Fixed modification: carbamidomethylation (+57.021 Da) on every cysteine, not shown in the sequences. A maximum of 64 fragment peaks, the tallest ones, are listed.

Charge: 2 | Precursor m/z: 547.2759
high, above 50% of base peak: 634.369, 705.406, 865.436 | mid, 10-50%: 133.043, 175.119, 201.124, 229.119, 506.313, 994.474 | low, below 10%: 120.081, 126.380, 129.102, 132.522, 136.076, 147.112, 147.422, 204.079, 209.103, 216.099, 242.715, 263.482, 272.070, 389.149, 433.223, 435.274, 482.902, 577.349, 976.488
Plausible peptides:
#1 VECAGAAFLR, 0.99
Modified residues: only the fixed ones; Elemental formula: C47H76N14O14S; Monoisotopic mass: 1092.5386 Da; Cleavages seen: 8 of 9; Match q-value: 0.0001; Order taken from the database: F8-L9
Assignments: 120.081 F immonium, 133.043 C(cam) immonium, 175.119 y1, 201.124 a2, 229.119 b2, 389.149 b3, 433.223 y8^2+, 435.274 y3, 506.313 y4, 577.349 y5, 634.369 y6, 705.406 y7, 865.436 y8, 994.474 y9

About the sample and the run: Species in the dataset: Spodoptera frugiperda and Trichoplusia ni. Recorded for this sample: strain: High Five; material: cells; extract: tryptic peptides, high pH reversed-phase prefractionated; method: MaxQuant Andromeda peak list, HCD FTMS. Proteins were subjected to digestion with trypsin. Fragments with a clear isotope pattern were recalculated as singly charged ions.